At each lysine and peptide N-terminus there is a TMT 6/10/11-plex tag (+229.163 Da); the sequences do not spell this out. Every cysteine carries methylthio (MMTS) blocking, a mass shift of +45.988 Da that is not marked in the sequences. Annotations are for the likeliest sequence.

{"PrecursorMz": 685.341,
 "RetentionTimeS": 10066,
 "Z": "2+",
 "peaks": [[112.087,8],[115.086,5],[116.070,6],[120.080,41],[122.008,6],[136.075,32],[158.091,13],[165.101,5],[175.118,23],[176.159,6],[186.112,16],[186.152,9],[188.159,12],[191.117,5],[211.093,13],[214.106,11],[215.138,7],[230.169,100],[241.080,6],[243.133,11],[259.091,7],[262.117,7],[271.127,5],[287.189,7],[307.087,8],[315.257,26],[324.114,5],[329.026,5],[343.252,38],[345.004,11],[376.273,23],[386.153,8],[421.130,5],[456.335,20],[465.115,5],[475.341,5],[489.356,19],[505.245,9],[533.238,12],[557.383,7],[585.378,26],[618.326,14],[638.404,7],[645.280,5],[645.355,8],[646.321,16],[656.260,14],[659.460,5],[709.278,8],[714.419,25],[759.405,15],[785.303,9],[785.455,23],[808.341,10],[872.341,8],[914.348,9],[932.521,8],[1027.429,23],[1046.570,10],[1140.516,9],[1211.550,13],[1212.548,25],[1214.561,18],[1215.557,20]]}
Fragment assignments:
Imm-R-NH3	112.087
Imm-F	120.080
y1-NH3	158.091
y1	175.118
intact tag	230.169
y2-NH3	307.087
a1	315.257
y2	324.114
b1	343.252
y3-NH3	421.130
b2	456.335
a3	557.383
b3	585.378
y5	656.260
b4	714.419
y6	785.303
b5	785.455
y7	914.348
b6	932.521
y8	1027.429
b7	1046.570
Proposed peptide: LLEEAFNCR - very strong, 99%
Modified residues: only the fixed ones; Elemental formula: C56[13C]4H97N14[15N]O17S2; Measured neutral mass: 1368.667 Da

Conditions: The study's record names Mus musculus and Rattus norvegicus. The enzyme used for digestion was trypsin. Mass spectrometer used: Q Exactive HF.